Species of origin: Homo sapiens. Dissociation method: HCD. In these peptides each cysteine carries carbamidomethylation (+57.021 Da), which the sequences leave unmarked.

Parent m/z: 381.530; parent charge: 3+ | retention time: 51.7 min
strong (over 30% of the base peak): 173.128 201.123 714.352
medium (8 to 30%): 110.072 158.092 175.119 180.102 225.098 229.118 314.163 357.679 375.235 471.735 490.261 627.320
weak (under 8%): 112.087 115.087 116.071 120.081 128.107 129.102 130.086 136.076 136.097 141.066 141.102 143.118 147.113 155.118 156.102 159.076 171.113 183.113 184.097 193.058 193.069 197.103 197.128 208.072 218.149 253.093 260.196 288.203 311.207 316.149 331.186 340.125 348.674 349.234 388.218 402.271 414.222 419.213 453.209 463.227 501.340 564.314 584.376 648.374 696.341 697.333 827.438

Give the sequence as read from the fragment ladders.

With m/z 381.530 and charge 3+, the precursor has a neutral mass of 1141.568 Da.

For the y series, read from the C-terminus and start from water plus a proton (19.018):
y1 175.119: +156.101 = R
y2 288.203: +113.084 = L/I
y3 375.235: +87.032 = S
y4 490.261: +115.026 = possibly D
y5 627.320: +137.059 = H
y6 714.352: +87.032 = S
y7 827.438: +113.086 = L/I
Gap from the last y ion to MH+: 315.14 = a gap that may be E + W (this step gives no order)

Starting from a proton (1.007), the b series reads from the N-terminus:
b2 201.123: +200.116 = a gap that may be L/I + S, or T + V (this step gives no order)
b3 316.149: +115.026 = D

Reading, N- to C-terminus: (200.116 Da)DLSH(115.026 Da)SLR (unresolved stretches are given as masses). Each L may be isoleucine.

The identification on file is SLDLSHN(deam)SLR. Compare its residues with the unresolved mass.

200.116 = SL (calculated 200.116)
115.026 = N(deam) (calculated 115.027)
Whole peptide: calculated 1141.573 Da, measured 1141.568.

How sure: 99%
Labelled peaks:
immonium H: 110.07
immonium R-NH3: 112.09
y1-NH3: 158.09
a2: 173.13
y1: 175.12
b2-H2O: 183.11
int. SH-CO: 197.10
b2: 201.12
int. SH: 225.10
int. LD: 229.12
int. HN(deam): 253.09
y2: 288.20
y5^2: 314.16
b3: 316.15
int. SHN(deam): 340.13
y6-H2O^2: 348.67
y6^2: 357.68
y3: 375.24
y7^2: 414.22
int. DLSH: 453.21
y8-NH3^2: 463.23
y8^2: 471.74
y4: 490.26
y5: 627.32
y6-H2O: 696.34
y6: 714.35
y7: 827.44